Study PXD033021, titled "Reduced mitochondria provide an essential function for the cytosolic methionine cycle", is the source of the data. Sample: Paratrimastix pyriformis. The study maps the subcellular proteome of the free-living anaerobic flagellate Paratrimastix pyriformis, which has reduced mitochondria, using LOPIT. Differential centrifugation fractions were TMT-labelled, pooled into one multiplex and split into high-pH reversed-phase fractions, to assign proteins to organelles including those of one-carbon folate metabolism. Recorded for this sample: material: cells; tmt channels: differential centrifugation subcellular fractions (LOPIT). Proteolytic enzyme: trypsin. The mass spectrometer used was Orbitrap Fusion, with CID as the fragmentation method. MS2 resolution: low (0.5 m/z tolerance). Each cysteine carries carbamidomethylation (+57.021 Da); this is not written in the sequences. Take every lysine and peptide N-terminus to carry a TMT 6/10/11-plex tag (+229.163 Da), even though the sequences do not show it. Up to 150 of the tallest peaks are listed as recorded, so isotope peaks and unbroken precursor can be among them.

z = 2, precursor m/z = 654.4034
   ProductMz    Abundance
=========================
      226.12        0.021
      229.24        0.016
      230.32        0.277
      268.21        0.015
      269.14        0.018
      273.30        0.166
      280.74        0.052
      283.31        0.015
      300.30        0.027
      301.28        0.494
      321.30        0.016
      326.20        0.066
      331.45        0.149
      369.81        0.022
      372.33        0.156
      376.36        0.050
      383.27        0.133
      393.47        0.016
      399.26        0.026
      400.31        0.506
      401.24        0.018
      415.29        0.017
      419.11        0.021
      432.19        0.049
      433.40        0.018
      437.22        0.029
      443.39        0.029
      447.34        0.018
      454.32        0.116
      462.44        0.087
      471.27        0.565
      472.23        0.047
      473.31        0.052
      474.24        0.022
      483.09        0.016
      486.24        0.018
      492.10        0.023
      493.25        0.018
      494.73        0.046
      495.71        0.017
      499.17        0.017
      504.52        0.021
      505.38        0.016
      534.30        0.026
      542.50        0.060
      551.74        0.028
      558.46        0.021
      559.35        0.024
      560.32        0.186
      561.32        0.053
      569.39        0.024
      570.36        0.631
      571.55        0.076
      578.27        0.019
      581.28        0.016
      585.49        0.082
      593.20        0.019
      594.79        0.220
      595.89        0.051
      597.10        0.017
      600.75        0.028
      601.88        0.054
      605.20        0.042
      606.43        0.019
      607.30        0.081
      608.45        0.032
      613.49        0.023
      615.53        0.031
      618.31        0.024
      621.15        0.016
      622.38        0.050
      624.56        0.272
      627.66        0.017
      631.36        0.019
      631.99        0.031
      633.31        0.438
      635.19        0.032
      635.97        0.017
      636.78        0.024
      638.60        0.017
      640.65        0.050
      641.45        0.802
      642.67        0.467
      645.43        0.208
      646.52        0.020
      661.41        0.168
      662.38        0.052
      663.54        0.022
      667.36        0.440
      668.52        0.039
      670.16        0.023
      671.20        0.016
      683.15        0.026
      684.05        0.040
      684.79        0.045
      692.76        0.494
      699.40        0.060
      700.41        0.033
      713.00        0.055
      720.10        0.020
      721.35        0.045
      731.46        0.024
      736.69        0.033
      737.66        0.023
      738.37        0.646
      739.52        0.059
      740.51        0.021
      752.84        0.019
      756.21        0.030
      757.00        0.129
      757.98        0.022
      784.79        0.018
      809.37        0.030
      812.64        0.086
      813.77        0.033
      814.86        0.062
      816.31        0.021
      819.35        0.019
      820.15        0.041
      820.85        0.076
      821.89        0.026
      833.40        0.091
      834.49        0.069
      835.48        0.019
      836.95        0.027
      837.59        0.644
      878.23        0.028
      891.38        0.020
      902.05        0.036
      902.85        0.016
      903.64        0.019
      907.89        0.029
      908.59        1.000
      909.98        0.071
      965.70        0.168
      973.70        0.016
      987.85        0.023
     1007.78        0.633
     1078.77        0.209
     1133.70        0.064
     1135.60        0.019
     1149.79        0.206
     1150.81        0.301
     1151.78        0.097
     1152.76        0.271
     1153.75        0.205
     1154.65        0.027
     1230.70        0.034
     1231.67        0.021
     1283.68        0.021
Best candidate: AVAVAPVAGPAR (0.99)
Modifications: only the fixed ones; Formula: C56[13C]4H103N16[15N]O15; Theoretical neutral mass: 1306.7924 Da; Mass error: -0.1 ppm; Intensity explained: 50%; Bonds covered: 7 of 11; Protein match: PH domain-containing protein (PAPYR_9573, A0ABQ8UC73); Species: Paratrimastix pyriformis; Neutral mass: 1306.792 Da; Residues the ladder does not order: A3-V4, P6-V7, A8-G9, P10-A11
Assigned peaks: 471.27 = y5, 667.36 = y7, 738.37 = y8, 908.59 = y10, 1007.78 = y11, 301.28 = b1, 641.45 = b5, 965.70 = b9, 1133.70 = b11, 326.20 = y3-NH3, 273.30 = a1, 372.33 = a2, 443.39 = a3, 542.50 = a4, 613.49 = a5, 383.27 = y4-NH3 or b2-NH3, 400.31 = y4 or b2, 454.32 = y5-NH3 or b3-NH3, 570.36 = y6 or b4, 837.59 = y9 or b7, 645.43 = p-H2O 2+, 472.23 = y5 iso1, 668.52 = y7 iso1, 739.52 = y8 iso1